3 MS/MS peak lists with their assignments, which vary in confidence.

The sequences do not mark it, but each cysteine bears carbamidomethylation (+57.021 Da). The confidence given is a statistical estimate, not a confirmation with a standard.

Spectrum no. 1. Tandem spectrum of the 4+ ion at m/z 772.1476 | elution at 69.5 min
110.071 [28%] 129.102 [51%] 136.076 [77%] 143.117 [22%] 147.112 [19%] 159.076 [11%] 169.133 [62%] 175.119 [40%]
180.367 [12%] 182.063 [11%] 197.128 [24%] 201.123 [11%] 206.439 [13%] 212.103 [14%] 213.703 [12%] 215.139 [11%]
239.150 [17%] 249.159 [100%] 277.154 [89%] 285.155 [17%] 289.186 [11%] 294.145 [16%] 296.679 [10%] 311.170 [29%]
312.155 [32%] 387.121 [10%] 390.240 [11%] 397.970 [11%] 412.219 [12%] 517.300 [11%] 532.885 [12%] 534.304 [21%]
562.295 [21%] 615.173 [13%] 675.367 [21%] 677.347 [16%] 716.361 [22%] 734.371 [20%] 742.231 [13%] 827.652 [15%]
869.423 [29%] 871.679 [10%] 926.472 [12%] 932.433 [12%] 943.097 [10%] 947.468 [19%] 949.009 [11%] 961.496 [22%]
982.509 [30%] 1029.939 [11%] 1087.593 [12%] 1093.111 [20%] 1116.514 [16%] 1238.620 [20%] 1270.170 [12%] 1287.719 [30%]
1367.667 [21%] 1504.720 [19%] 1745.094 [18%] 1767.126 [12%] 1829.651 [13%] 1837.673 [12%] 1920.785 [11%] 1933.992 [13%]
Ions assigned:
y1+: 175.119
y7+: 869.423
y8+: 982.509
y10+: 1238.620
y11+: 1367.667
y12+: 1504.720
b2+: 277.154
b3+: 390.240
b6+: 677.347
b7+: 734.371
b9+: 961.496
b7-H2O+: 716.361
a2+: 249.159
GIN internal: 285.155
NPV internal: 311.170
PVD internal: 312.155
PVDLH internal: 562.295
Imm-H: 110.071
Imm-Y: 136.076
Best match: LYLEGTGINPVPVDLHEQQLSLNQHN[Deamidated]R - tentative / LYLEGTGINPVPVDLHEQQLSLN[Deamidated]QHNR - doubtful / LYLEGTGINPVPVDLHEQQLSLNQ[Deamidated]HNR - doubtful
Positional isomers that this scan does not fully resolve.

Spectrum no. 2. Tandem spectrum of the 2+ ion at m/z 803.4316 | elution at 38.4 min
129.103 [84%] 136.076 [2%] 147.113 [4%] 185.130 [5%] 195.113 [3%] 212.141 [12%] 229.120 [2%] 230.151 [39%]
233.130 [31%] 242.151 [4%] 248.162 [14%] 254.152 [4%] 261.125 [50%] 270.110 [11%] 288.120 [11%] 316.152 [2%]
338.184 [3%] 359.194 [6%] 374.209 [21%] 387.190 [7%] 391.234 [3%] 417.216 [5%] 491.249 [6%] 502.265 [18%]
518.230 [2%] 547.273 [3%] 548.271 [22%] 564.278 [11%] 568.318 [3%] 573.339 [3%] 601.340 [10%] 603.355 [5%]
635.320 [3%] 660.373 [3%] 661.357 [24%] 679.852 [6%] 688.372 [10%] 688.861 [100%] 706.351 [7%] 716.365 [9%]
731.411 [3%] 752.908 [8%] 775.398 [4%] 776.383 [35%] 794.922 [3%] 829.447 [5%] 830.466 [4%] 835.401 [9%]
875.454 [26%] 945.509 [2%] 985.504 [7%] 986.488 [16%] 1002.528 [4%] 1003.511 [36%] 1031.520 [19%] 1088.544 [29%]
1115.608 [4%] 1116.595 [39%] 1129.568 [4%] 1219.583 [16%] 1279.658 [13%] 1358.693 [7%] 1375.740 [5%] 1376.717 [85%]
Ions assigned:
y1+: 147.113
y2+: 248.162
y5+: 491.249
y6+: 548.271
y7+: 661.357
y8+: 776.383
y9+: 875.454
y10+: 1003.511
y10++: 502.265
y11+: 1116.595
y12+: 1279.658
y13+: 1376.717
y13++: 688.861
y14++: 752.908
b2+: 230.151
b5+: 603.355
b6+: 731.411
b8+: 945.509
b10+: 1115.608
b13+: 1358.693
b13++: 679.852
y1-H2O+: 129.103
y3-H2O+: 359.194
y10-H2O+: 985.504
y10-NH3+: 986.488
b2-H2O+: 212.141
p-NH3++: 794.922
DI internal: 229.120
PY-CO internal: 233.130
IQ internal: 242.151
PY internal: 261.125
GQ[Deamidated]T-H2O internal: 270.110
GQ[Deamidated]T internal: 288.120
PYI internal: 374.209
PYIQV internal: 601.340
PYIQVD internal: 716.365
Imm-Y: 136.076
Best match: TKPYIQVDIGGGQ[Deamidated]TK - confident
Modified residues: deamidation on Q13

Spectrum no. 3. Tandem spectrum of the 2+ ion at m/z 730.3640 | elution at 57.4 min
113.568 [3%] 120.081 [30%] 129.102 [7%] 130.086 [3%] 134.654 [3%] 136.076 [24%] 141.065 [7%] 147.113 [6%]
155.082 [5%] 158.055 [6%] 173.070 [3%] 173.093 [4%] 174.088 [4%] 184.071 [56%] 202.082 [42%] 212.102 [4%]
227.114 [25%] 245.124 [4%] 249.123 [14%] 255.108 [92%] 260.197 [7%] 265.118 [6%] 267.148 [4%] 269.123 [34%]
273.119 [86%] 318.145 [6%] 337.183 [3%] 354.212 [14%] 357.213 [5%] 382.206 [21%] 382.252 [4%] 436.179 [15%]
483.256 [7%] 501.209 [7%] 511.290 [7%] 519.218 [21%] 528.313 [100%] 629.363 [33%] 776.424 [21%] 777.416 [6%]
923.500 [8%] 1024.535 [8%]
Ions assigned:
y1+: 147.113
y2+: 260.197
y5+: 528.313
y6+: 629.363
y7+: 776.424
y8+: 923.500
y9+: 1024.535
b2+: 202.082
b3+: 273.119
b4+: 436.179
y1-H2O+: 129.102
y1-NH3+: 130.086
y3-NH3+: 357.213
y5-NH3+: 511.290
b2-H2O+: 184.071
b3-H2O+: 255.108
b5-H2O+: 519.218
a2+: 174.088
a3+: 245.124
PG internal: 155.082
TA internal: 173.093
TF internal: 249.123
YT internal: 265.118
PGN internal: 269.123
PGNL internal: 382.206
Imm-F: 120.081
Imm-Y: 136.076
Best match: [Carbamyl]-GTAYTFFTPGNLK - confident
Modified residues: carbamylation on the N-terminus

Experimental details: Sample species: Homo sapiens. enzyme=trypsin. Fragmentation = HCD.